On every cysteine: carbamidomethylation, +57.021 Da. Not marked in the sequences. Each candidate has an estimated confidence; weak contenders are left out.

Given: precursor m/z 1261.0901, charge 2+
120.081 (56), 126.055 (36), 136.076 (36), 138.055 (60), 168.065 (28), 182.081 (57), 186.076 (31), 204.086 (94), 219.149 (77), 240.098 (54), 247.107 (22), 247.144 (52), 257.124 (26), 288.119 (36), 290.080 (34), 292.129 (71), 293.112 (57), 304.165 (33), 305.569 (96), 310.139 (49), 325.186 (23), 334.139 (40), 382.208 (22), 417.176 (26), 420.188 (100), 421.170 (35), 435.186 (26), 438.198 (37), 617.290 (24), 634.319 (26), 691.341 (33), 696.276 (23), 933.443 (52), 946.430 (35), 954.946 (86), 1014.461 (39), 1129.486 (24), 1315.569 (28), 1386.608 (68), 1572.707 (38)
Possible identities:
#1 VFGETTNSLSVAWDHADGPVQQY (0.99)
Modifications: none | Error: +3.9 ppm | Matched intensity: 62% | Bond coverage: 12 of 22 | Source protein: Collagen alpha-1(XII) chain (Col12a1, Q60847) | Observed mass: 2520.166 Da
Labelled peaks:
- y1, 182.081
- y2, 310.139
- y3, 438.198
- y5, 634.319
- y6, 691.341
- y9, 1014.461
- y10, 1129.486
- y11, 1315.569
- y12, 1386.608
- y14, 1572.707
- b2, 247.144
- b3, 304.165
- y2-H2O, 292.129
- y2-NH3, 293.112
- y3-H2O, 420.188
- y3-NH3, 421.170
- b6-H2O, 617.290
- a2, 219.149
- int(QQ), 257.124
- int(GET), 288.119
- int(PVQ), 325.186
- int(FGE), 334.139
- int(GPVQ), 382.208
- int(FGET), 435.186
- immonium F, 120.081
- immonium Y, 136.076

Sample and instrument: Source organism: Mus musculus. Bone/cartilage: DTT/IAA, 4 M GuHCl, trypsin; plasma and cryomilled skin: urea/SDS extraction, methanol/chloroform precipitation, trypsin; C18 SPE. Nano-LC (50 cm EASY-Spray, 60 min gradient) on Orbitrap Fusion Lumos or Q Exactive HF. Sample details: treatment: pulsed SILAC heavy lysine diet. Digestion was done with trypsin. The fragmentation method was HCD.